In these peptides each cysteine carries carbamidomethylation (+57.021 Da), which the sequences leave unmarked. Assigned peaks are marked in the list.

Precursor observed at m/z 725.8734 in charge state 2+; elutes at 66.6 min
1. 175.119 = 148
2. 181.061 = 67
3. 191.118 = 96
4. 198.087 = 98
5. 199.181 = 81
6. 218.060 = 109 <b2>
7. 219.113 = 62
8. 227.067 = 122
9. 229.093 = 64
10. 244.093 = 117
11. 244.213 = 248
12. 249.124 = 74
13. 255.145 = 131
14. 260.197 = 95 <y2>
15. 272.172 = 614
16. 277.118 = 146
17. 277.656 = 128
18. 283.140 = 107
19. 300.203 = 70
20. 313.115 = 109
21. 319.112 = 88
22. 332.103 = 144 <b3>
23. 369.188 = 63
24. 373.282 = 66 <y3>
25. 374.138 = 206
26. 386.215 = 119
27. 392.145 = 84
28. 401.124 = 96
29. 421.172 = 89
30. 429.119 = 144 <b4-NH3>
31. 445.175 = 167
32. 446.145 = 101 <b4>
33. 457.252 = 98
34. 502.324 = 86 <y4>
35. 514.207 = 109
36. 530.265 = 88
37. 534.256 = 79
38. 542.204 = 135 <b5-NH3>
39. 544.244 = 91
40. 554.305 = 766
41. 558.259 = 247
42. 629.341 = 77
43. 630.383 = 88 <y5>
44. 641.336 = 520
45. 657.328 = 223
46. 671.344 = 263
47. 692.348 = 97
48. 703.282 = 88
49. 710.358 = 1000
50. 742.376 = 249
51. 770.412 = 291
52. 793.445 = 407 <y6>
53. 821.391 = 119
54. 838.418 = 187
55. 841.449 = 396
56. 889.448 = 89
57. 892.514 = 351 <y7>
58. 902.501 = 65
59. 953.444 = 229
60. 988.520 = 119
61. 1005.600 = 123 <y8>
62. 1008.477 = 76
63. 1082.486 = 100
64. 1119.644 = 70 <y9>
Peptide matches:
- CGNNLVYQELLK - 99%
Mods: only the fixed ones | Matched intensity: 17% | Taxon: Entamoeba histolytica | Observed mass: 1449.732 Da

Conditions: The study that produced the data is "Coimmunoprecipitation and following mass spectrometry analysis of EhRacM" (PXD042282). The sample is from Entamoeba histolytica HM-1:IMSS. The study asks which proteins bind the Rho small GTPase EhRacM, a negative regulator of macropinocytosis in Entamoeba histolytica. HA-tagged EhRacM and an empty HA vector (mock) were expressed in trophozoites, crosslinked, and immunoprecipitated with anti-HA. Three independent co-IP pairs were analysed by shotgun proteomics. The digestion used trypsin. Acquisition was done on Orbitrap Fusion Lumos.